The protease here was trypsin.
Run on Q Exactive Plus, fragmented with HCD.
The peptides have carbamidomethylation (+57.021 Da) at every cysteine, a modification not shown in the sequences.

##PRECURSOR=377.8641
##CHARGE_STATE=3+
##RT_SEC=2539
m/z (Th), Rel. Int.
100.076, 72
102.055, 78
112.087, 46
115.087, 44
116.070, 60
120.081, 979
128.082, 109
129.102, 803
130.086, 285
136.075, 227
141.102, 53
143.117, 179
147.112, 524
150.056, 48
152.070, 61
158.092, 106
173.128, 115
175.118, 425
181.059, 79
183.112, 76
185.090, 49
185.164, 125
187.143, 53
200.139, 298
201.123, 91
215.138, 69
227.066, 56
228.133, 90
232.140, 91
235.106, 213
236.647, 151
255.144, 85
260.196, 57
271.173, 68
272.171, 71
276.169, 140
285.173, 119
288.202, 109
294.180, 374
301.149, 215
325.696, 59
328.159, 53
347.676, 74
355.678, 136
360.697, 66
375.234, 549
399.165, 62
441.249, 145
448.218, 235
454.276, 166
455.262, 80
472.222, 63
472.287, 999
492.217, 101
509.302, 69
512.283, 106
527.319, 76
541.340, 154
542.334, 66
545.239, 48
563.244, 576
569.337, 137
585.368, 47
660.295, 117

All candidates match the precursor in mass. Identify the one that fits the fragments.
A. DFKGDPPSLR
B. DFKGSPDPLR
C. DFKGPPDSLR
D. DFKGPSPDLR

(A)

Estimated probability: 99%
Peak assignments: y4 472.287; immonium F 120.081; b5 563.244; y3 375.234; y1 175.118; b4 448.218; int(KGD) 301.149; a2 235.106; y4-H2O 454.276; y4 2+ 236.647; y5-H2O 2+ 276.169; y5 569.337; y5 2+ 285.173; b6 660.295; int(SL-CO) 173.128; y2 288.202; y1-NH3 158.092; int(SL) 201.123; y4-NH3 2+ 228.133; y4-NH3 455.262; int(SL-H2O) 183.112; y2-NH3 271.173; int(PS) 185.090; b5-H2O 545.239; immonium R-NH3 112.087